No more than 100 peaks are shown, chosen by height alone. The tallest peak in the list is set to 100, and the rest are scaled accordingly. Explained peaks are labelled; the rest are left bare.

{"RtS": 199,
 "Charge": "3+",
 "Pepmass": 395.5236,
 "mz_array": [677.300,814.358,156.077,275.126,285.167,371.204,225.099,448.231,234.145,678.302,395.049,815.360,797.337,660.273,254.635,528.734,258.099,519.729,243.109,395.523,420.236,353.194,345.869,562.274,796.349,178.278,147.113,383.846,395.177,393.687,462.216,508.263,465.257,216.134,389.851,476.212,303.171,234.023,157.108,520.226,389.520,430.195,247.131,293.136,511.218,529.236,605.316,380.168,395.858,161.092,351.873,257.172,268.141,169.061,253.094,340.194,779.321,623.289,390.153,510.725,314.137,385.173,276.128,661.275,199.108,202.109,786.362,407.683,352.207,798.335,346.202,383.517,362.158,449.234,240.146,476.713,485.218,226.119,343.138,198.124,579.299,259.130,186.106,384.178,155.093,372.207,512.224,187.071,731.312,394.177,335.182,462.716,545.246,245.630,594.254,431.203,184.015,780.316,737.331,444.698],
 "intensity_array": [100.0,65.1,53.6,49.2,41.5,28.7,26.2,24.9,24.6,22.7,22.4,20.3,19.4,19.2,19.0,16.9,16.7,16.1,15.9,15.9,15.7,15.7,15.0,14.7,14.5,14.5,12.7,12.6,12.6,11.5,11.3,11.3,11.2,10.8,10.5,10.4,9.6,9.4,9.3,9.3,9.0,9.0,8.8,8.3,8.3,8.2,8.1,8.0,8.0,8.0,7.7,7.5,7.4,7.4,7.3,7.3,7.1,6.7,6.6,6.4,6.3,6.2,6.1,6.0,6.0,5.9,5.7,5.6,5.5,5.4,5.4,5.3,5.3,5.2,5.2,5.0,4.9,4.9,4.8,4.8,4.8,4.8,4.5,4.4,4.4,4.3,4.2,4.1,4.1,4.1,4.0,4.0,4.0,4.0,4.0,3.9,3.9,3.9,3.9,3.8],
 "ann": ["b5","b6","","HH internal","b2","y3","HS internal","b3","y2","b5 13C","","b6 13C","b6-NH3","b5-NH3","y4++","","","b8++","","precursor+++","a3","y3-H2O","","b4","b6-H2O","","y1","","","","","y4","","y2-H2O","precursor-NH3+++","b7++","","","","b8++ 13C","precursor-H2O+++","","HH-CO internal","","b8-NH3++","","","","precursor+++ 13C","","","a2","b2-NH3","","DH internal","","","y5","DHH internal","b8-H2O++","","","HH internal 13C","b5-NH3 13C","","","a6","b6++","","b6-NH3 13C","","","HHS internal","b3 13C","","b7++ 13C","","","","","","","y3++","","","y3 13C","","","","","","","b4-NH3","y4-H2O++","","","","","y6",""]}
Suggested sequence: RQYNDHHSK
Confidence: 99%
Mods: none; Elemental formula: C49H73N19O16; Calculated mass: 1183.5483 Da; Matched intensity: 63%; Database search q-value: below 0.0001; Precursor neutral mass: 1183.549 Da

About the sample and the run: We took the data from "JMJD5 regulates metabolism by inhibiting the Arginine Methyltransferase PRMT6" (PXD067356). Organisms in this study: Homo sapiens and Mus musculus. Experimental condition: genotype: JMJD5 wild type. The protease here was trypsin. Spectra were recorded on Orbitrap Fusion Lumos using HCD fragmentation.